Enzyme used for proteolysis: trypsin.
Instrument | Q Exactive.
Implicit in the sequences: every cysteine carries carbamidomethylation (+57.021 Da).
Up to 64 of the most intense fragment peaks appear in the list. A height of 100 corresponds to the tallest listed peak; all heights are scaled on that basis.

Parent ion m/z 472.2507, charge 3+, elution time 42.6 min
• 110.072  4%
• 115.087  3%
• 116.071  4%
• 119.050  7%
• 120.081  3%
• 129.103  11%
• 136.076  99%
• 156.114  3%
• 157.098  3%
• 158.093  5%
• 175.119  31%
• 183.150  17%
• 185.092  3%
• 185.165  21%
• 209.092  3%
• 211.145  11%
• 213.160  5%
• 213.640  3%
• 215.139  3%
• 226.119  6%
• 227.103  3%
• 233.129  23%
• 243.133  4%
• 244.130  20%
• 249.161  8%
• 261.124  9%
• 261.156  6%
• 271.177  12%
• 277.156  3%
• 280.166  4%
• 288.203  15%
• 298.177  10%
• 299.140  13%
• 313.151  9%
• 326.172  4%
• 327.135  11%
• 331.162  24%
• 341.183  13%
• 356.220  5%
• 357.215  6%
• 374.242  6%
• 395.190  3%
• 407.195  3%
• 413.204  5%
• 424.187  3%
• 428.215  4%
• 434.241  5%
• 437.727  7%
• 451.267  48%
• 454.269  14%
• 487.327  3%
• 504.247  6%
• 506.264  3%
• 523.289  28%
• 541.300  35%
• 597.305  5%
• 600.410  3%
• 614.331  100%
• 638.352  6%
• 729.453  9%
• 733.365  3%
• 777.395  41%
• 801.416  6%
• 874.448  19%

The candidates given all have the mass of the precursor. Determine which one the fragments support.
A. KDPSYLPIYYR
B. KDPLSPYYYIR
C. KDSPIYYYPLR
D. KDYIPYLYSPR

Pick B, KDPLSPYYYIR.

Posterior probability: 99%
Assignments:
ion	m/z
y4	614.331
immonium Y	136.076
y3	451.267
y5	777.395
b5	541.300
y1	175.119
b5-H2O	523.289
internal PY-CO	233.129
b2	244.130
y6	874.448
internal PL-CO	183.150
y2	288.203
b4	454.269
b3	341.183
internal YY-CO	299.140
y2-NH3	271.177
internal YY	327.135
internal PL	211.145
internal PLS	298.177
internal PY	261.124
internal YI-CO	249.161
y6(2+)	437.727
b6	638.352
b7	801.416
b2-H2O	226.119
y3-NH3	434.241
y1-NH3	158.093
internal DPLS	413.204
y4-NH3	597.305
internal PLS-H2O	280.166
internal DPL	326.172
internal PYY	424.187
b2-NH3	227.103
internal SP	185.092
internal SP-CO	157.098
internal YI	277.156